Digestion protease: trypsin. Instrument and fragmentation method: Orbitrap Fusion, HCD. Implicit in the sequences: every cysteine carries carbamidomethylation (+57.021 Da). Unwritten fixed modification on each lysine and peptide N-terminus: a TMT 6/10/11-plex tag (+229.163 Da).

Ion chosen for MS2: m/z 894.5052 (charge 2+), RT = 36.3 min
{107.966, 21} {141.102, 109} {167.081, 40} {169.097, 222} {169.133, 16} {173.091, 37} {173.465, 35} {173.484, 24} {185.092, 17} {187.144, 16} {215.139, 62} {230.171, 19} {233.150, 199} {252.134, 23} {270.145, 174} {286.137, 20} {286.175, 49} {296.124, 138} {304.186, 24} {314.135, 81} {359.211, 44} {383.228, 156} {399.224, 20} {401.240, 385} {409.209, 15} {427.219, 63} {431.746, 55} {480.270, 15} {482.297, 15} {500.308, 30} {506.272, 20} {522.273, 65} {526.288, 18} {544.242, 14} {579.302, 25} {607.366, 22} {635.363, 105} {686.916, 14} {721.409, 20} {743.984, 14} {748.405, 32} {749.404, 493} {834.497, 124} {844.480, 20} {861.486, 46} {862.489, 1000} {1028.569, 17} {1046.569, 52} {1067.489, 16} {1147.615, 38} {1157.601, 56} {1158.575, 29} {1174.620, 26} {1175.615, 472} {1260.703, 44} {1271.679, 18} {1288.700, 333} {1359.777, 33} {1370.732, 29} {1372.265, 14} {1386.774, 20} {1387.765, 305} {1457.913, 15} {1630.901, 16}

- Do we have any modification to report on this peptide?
  No, none to report.

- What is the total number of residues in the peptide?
  A total of 14 residues.

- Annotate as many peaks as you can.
  233.15	y2+ +TL
304.19	y3+ +A
401.24	y4+ +P
500.31	y5+ +V
359.21	b1+ +E
522.27	b2+ +Y
635.36	b3+ +L
749.40	b4+ +N
862.49	b5+ +L
1046.57	b7+ +PS
1175.62	b8+ +E
1288.70	b9+ +I
1387.77	b10+ +V
215.14	y2-H2O+
286.18	y3-H2O+
383.23	y4-H2O+
482.30	y5-H2O+
844.48	b5-H2O+
1028.57	b7-H2O+
1157.60	b8-H2O+
1271.68	b9-NH3+
1370.73	b10-NH3+
607.37	a3+
721.41	a4+
834.50	a5+
1147.62	a8+
1260.70	a9+
1359.78	a10+
141.10	internal-PA-CO
167.08	internal-PS-H2O
169.10	internal-PA
173.09	internal-AT
185.09	internal-PS
252.13	internal-PAT-H2O
270.15	internal-PAT
296.12	internal-PSE-H2O
314.14	internal-PSE
427.22	internal-LPSE
526.29	internal-PSEIV
230.17	whole tag

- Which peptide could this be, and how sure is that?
  EYLNLPSEIVPATL
Confidence: 99%
Competing matches: -

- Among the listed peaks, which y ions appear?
  y2, y3, y4 and y5.

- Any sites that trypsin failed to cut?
  Missed sites: 0.